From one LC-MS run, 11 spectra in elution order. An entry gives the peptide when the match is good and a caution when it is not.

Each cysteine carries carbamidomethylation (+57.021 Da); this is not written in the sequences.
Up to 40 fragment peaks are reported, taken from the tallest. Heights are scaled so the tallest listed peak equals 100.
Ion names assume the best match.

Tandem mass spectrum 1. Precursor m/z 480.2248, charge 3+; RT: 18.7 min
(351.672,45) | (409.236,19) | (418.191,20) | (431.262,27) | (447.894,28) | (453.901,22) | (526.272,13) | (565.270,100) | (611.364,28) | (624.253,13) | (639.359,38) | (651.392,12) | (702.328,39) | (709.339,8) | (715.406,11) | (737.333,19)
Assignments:
m/z 565.270: y_4
m/z 702.328: y_5 +H
m/z 351.672: y_5++
m/z 624.253: b_6
m/z 737.333: b_7 +L
m/z 526.272: b_6-H3PO4
m/z 639.359: b_7-H3PO4
m/z 709.339: a_7
Plausible peptides:
- TRS[Phospho]AAGLHFQDR | possible, 55%
- T[Phospho]RSAAGLHFQDR | unlikely, 35%
Protein: PML-RARA-regulated adapter molecule 1 (PRAM1, Q96QH2)
Position in protein: 482-493

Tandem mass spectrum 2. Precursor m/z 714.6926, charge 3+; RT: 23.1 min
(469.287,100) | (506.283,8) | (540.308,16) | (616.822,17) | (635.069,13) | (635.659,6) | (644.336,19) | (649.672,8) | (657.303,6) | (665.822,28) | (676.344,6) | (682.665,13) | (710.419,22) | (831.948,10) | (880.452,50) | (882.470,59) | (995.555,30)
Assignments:
m/z 540.308: y_5
m/z 710.419: y_7 +GI
m/z 882.470: y_9 +GD
m/z 995.555: y_10 +L
m/z 831.948: y_16++
Plausible peptides:
- SKPS[Phospho]PQKDQALGDGIAPPQK | possible, 60%
- S[Phospho]KPSPQKDQALGDGIAPPQK | unlikely, 25%
Protein: Ubiquitin carboxyl-terminal hydrolase 42 (USP42, Q9H9J4)
Position in protein: 72-91

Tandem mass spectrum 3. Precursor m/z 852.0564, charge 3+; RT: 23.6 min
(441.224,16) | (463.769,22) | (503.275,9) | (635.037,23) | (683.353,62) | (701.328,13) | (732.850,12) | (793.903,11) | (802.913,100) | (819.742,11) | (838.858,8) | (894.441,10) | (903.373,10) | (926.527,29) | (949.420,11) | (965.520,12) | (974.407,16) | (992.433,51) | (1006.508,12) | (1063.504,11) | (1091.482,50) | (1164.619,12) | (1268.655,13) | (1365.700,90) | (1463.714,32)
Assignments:
m/z 503.275: y_4
m/z 926.527: y_8
m/z 463.769: y_8++
m/z 992.433: b_9
m/z 1091.482: b_10 +V
m/z 1268.655: y_12-H3PO4
m/z 1365.700: y_13-H3PO4
m/z 683.353: y_13-H3PO4++
m/z 1063.504: y_20-H2O++
m/z 441.224: b_4-H3PO4
m/z 903.373: b_8-H2O
m/z 894.441: b_9-H3PO4
m/z 974.407: b_9-H2O
Plausible peptides:
- RSS[Phospho]QPSPTAVPASDS[Phospho]PPTKQEVK | unlikely, 25%
- RS[Phospho]SQPSPTAVPASDS[Phospho]PPTKQEVK | unlikely, 25%
- RSSQPS[Phospho]PTAVPASDS[Phospho]PPTKQEVK | unlikely, 20%
- RSS[Phospho]QPSPTAVPAS[Phospho]DSPPTKQEVK | unlikely, 5%

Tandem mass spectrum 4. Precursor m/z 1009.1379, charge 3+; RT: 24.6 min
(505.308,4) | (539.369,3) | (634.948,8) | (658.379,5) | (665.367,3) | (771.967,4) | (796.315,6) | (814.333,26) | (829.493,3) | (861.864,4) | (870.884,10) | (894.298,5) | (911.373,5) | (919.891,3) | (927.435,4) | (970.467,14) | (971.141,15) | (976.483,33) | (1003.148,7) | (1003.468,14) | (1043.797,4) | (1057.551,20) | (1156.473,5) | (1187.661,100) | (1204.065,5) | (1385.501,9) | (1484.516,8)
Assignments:
m/z 505.308: y_5
m/z 1187.661: y_12
m/z 658.379: y_13++ +K
m/z 771.967: y_15++ +VK
m/z 829.493: y_16++ +D
m/z 1057.551: y_20++
m/z 919.891: b_15++
m/z 814.333: b_7-H3PO4
m/z 894.298: b_7-H2O
m/z 911.373: b_8-H3PO4
m/z 1385.501: b_12-H3PO4
m/z 870.884: b_15-H3PO4++
m/z 976.483: p-H3PO4+++
m/z 1003.148: p-H2O+++
m/z 1003.468: p-NH3+++
Plausible peptides:
- ES[Phospho]RQESDPEDDDVKKPALQSSVVATSK | possible, 55%
- ESRQES[Phospho]DPEDDDVKKPALQSSVVATSK | unlikely, 30%
Protein: Pinin (PNN, Q9H307)
Position in protein: 95-121

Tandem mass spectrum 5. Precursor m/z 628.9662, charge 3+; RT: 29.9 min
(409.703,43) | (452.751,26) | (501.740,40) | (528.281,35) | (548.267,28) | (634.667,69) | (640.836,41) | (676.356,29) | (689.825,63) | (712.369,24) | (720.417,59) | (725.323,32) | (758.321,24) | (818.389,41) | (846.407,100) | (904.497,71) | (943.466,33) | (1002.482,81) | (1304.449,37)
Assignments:
m/z 818.389: y_7
m/z 409.703: y_7++
m/z 1002.482: y_9 +PS
m/z 501.740: y_9++
m/z 689.825: y_13++
m/z 720.417: y_7-H3PO4
m/z 904.497: y_9-H3PO4
m/z 452.751: y_9-H3PO4++
m/z 640.836: y_13-H3PO4++
m/z 676.356: y_14-H3PO4++
Plausible peptides:
- [Gln->pyro-Glu]-QGLGPASTTSPSPGPRS[Phospho]PK | possible, 60%

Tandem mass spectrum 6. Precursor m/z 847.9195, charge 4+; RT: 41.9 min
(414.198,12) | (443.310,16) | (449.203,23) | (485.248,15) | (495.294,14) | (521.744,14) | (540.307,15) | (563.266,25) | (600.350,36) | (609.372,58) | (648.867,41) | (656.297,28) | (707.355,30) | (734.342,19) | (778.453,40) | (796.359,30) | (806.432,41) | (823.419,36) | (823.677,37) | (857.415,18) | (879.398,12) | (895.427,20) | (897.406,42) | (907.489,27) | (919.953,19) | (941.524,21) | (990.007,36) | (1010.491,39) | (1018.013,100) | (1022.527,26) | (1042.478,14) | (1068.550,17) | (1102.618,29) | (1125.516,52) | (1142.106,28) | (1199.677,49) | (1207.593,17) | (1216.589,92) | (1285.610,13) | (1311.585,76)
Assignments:
m/z 707.355: y_6
m/z 990.007: y_18++
m/z 796.359: b_7
m/z 897.406: b_8 +T
m/z 449.203: b_8++
m/z 1010.491: b_9 +L
m/z 1125.516: b_10 +D
m/z 563.266: b_10++
m/z 1311.585: b_12 +EG
m/z 656.297: b_12++
m/z 734.342: b_14++ +VG
m/z 1216.589: b_23++
m/z 609.372: y_6-H3PO4
m/z 806.432: y_15-H3PO4++
m/z 879.398: b_8-H2O
m/z 1207.593: b_23-H2O++
m/z 823.419: p-H3PO4++++
m/z 823.677: p-H3PO4++++ iso1
Plausible peptides:
- RPTPNDDTLDEGVGLVHSNIATEHIPS[Phospho]PAKK | probable, 90%
Precursor mass error: +0.8 ppm
Bond coverage: 9 of 30
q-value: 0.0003
Protein: Hydroxymethylglutaryl-CoA synthase, cytoplasmic (HMGCS1, Q01581)
Position in protein: 469-499
Residues the ladder does not order: R1-D7, E11-G12, L15-E23, H24-I25, P26-K31

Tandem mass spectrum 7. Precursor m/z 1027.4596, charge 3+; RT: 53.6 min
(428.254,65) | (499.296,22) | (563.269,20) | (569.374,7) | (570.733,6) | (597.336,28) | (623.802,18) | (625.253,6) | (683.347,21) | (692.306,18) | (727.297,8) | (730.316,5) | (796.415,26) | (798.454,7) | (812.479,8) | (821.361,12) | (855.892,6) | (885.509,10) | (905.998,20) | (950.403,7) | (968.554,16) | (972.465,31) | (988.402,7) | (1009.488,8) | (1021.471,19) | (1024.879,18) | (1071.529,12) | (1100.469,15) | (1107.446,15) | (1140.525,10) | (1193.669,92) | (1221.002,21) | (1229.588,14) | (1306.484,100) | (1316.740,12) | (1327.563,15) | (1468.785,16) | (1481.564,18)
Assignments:
m/z 428.254: y_4
m/z 499.296: y_5 +A
m/z 796.415: y_8 +PAE
m/z 1327.563: y_13
m/z 972.465: b_9
m/z 1071.529: b_10 +V
m/z 1009.488: y_11-H3PO4
m/z 1229.588: y_13-H3PO4
m/z 1021.471: p-H2O+++
Plausible peptides:
- LIDLEDSADVGDQPGEVGYSGS[Phospho]PAEAPPSK | possible, 50%
- LIDLEDSADVGDQPGEVGYS[Phospho]GSPAEAPPSK | unlikely, 10%

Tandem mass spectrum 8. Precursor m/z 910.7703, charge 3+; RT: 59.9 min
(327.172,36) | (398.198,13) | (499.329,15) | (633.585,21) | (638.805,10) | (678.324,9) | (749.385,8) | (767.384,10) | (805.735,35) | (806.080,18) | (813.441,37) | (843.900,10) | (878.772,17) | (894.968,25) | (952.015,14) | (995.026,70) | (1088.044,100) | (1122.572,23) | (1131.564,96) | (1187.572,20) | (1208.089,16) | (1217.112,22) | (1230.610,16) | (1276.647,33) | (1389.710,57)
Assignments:
m/z 678.324: y_6
m/z 1276.647: y_12
m/z 1389.710: y_13 +L
m/z 813.441: y_15++ +HV
m/z 894.968: y_16++ +Y
m/z 995.026: y_18++ +SL
m/z 1088.044: y_20++ +GE
m/z 1131.564: y_21++ +S
m/z 1122.572: y_21-H2O++
m/z 1217.112: y_23-NH3++
Plausible peptides:
- S[Phospho]LSTSGESLYHVLGLDKNATSDDIK | possible, 50%
- SLS[Phospho]TSGESLYHVLGLDKNATSDDIK | unlikely, 30%
- SLSTS[Phospho]GESLYHVLGLDKNATSDDIK | unlikely, 5%
- SLST[Phospho]SGESLYHVLGLDKNATSDDIK | unlikely, 5%
Protein: DnaJ homolog subfamily C member 5 (DNAJC5, Q9H3Z4)
Position in protein: 8-32

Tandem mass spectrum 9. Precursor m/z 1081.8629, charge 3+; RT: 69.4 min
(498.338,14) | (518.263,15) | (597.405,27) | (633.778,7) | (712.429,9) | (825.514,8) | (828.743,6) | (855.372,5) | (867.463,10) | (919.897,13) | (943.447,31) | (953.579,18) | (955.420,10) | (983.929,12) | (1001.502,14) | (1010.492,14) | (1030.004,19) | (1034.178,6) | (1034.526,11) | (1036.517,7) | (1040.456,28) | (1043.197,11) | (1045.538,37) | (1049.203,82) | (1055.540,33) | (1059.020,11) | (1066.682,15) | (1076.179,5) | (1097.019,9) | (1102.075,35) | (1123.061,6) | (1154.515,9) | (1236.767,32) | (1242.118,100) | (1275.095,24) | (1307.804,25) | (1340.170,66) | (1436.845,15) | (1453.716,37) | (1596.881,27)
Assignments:
m/z 498.338: y_4
m/z 597.405: y_5 +V
m/z 712.429: y_6 +D
m/z 825.514: y_7 +L
m/z 953.579: y_8 +Q
m/z 1066.682: y_9 +L
m/z 1236.767: y_11 +GL
m/z 1307.804: y_12 +A
m/z 1436.845: y_13 +E
m/z 1596.881: y_14 +C
m/z 867.463: y_15++ +H
m/z 1045.538: y_19++
m/z 1102.075: y_20++ +L
m/z 1154.515: b_10
m/z 1036.517: y_19-H2O++
m/z 943.447: b_9-H3PO4
m/z 855.372: b_16-H3PO4++
m/z 919.897: b_17-H3PO4++
m/z 955.420: b_18-H3PO4++
m/z 983.929: b_19-H3PO4++
m/z 1040.456: b_20-H3PO4++
m/z 1097.019: b_21-H3PO4++
m/z 1275.095: b_24-H3PO4++
m/z 1049.203: p-H3PO4+++
m/z 1076.179: p-NH3+++
Plausible peptides:
- RVSSSS[Phospho]ELDLPSGDHCEAGLLQLDVPLLR | unlikely, 25%
- RVSS[Phospho]SSELDLPSGDHCEAGLLQLDVPLLR | unlikely, 25%
- RVSSS[Phospho]SELDLPSGDHCEAGLLQLDVPLLR | unlikely, 25%
- RVS[Phospho]SSSELDLPSGDHCEAGLLQLDVPLLR | unlikely, 25%
Protein: Unconventional myosin-XVIIIa (MYO18A, Q92614)
Position in protein: 1065-1093

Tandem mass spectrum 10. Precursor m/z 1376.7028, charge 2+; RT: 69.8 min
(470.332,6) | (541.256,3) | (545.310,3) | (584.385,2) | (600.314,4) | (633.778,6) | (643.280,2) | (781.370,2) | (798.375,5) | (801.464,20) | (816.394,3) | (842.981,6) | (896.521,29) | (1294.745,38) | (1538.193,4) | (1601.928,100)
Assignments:
m/z 470.332: y_4
m/z 584.385: y_5 +N
m/z 896.521: y_8 +PSQ
m/z 1294.745: y_12
m/z 1601.928: y_15 +PPL
m/z 801.464: y_15++
m/z 600.314: b_5
m/z 816.394: b_7 +SE
m/z 842.981: y_16-H3PO4++
m/z 798.375: b_7-H2O
Plausible peptides:
- TQLWASEPGT[Phospho]PPLPTSLPSQNPILK | probable, 85%
Precursor mass error: +0.9 ppm
Bond coverage: 7 of 24
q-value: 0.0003
Protein: Serrate RNA effector molecule homolog (SRRT, Q9BXP5)
Position in protein: 535-559
Residues the ladder does not order: T1-A5, S6-E7, P8-T10, P11-L13, P14-L17, P18-Q20, P22-K25

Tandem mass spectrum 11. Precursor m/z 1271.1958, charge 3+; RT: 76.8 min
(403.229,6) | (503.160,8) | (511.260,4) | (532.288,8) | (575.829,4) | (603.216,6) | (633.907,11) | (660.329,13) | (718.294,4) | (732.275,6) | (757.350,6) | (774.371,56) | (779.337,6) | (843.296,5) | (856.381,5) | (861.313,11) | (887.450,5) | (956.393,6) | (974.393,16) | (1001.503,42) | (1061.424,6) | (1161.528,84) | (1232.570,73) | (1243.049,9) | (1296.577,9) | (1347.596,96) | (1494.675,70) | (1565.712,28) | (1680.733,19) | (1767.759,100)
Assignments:
m/z 403.229: y_3 +DLR
m/z 660.329: y_5 +QE
m/z 774.371: y_6 +N
m/z 887.450: y_7 +L
m/z 1001.503: y_8 +N
m/z 1161.528: y_9 +C
m/z 1232.570: y_10 +A
m/z 1347.596: y_11 +D
m/z 1494.675: y_12 +F
m/z 1565.712: y_13 +A
m/z 1680.733: y_14 +D
m/z 1767.759: y_15 +S
m/z 603.216: b_5
m/z 732.275: b_6 +E
m/z 861.313: b_7 +E
m/z 974.393: b_8 +I
m/z 1061.424: b_9 +S
m/z 757.350: y_6-NH3
m/z 843.296: b_7-H2O
m/z 956.393: b_8-H2O
m/z 503.160: internal EDEE
Plausible peptides:
- TQEDEEEISTS[Phospho]PGVSEFVSDAFDACNLNQEDLR | likely, 70%
- TQEDEEEISTSPGVS[Phospho]EFVSDAFDACNLNQEDLR | unlikely, 15%
- TQEDEEEIST[Phospho]SPGVSEFVSDAFDACNLNQEDLR | unlikely, 10%
Protein: Synapse-associated protein 1 (SYAP1, Q96A49)
Position in protein: 259-291

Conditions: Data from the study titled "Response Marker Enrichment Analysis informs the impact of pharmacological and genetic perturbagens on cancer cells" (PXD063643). The sample analysed here came from Homo sapiens. This study builds and validates an enrichment method, Response Marker Enrichment Analysis, for inferring the effects of drugs on cancer cells from proteomics data. In this phosphoproteomics set, three acute myeloid leukaemia cell lines (P31/FUJ, MV4-11, HL-60) were treated with cytarabine for 2, 6 or 24 hours or left as controls, in triplicate, to build compound activity marker signatures. The protease used was trypsin. Data were collected on Q Exactive.